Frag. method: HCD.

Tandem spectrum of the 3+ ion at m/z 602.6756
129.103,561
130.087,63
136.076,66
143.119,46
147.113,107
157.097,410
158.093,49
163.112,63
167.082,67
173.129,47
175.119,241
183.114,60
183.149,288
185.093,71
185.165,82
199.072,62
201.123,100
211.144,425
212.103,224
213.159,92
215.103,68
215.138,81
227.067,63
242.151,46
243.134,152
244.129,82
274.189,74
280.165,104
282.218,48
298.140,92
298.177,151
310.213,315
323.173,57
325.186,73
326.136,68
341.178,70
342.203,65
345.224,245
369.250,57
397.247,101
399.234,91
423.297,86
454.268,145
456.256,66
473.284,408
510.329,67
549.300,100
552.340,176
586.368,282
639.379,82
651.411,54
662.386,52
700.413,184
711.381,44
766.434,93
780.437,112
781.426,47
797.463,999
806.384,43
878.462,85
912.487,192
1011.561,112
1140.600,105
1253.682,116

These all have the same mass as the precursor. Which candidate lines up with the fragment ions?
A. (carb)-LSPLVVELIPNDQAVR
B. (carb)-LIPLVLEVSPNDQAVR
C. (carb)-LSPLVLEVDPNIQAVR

(C)
Matching b and y ions: 10 for A, 5 for B and 16 for C.

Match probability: 0.99
Peak identities:
m/z 129.103: a1
m/z 157.097: b1
m/z 158.093: y1-NH3
m/z 167.082: int SP-H2O
m/z 175.119: y1
m/z 183.149: int PL-CO
m/z 185.093: int SP
m/z 185.165: int LV-CO
m/z 211.144: int PL
m/z 212.103: int PN
m/z 213.159: int LV
m/z 215.103: int VD
m/z 215.138: int LE-CO
m/z 242.151: int IQ
m/z 243.134: int LE
m/z 244.129: b2
m/z 274.189: y2
m/z 280.165: int SPL-H2O
m/z 298.177: int SPL
m/z 310.213: int PLV
m/z 323.173: b3-H2O
m/z 325.186: int PNI
m/z 341.178: b3
m/z 342.203: int VLE
m/z 345.224: y3
m/z 397.247: int SPLV
m/z 399.234: y7^2+
m/z 423.297: int PLVL
m/z 454.268: b4
m/z 456.256: y4-NH3
m/z 473.284: y4
m/z 552.340: int PLVLE
m/z 586.368: y5
m/z 651.411: int PLVLEV
m/z 700.413: y6
m/z 780.437: y7-NH3
m/z 797.463: y7
m/z 912.487: y8
m/z 1011.561: y9
m/z 1140.600: y10
m/z 1253.682: y11